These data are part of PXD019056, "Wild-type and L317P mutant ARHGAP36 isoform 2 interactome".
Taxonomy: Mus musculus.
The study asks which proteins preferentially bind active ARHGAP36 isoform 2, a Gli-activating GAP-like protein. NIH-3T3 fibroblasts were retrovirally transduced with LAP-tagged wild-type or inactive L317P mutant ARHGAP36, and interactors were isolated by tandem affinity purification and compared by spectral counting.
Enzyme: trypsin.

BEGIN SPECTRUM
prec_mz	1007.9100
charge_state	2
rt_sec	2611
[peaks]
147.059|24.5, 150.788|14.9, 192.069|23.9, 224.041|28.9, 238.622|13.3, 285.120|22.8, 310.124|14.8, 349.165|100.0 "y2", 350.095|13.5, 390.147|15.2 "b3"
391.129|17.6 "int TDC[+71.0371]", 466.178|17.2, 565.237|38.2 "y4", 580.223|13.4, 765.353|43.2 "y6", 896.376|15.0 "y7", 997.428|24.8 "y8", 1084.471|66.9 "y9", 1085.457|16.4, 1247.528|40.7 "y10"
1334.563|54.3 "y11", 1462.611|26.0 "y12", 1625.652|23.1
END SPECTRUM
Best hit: TNC[+71.0371]YQSYSTMSITDC[+71.0371]R - fairly confident, 90%
Error: -8.7 ppm | Intensity explained: 66% | Bond coverage: 10 of 15 | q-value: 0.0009 | Peptide ends: one end was not made by the enzyme